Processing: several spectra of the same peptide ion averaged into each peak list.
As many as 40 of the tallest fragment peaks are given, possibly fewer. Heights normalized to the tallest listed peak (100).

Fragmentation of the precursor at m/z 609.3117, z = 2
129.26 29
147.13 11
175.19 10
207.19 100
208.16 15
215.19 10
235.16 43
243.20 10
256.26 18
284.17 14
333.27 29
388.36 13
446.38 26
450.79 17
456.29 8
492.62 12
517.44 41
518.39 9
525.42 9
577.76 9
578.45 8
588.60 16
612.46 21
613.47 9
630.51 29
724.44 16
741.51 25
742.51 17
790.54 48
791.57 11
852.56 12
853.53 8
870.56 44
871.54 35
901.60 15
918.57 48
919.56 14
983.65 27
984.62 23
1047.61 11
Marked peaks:
* 147.13 = y(1)
* 388.36 = y(4)
* 525.42 = y(5)
* 612.46 = y(6)
* 741.51 = y(7)
* 870.56 = y(8)
* 983.65 = y(9)
* 492.62 = y(9)²⁺
* 235.16 = b(2)
* 901.60 = b(8)
* 129.26 = y(1)-H2O
* 243.20 = y(2)-NH3
* 724.44 = y(7)-NH3
* 852.56 = y(8)-H2O
* 207.19 = a(2)
* 613.47 = y(6) M+1
Putative peptide: SFIEESHAGIK
Match confidence: 99%
Mods: none; Monoisotopic mass: 1216.6088 Da; Matched intensity: 45%

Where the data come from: The analysed material came from Zea mays. Fragmentation method: HCD. Fragment masses are of low resolution, good to about 0.5 m/z.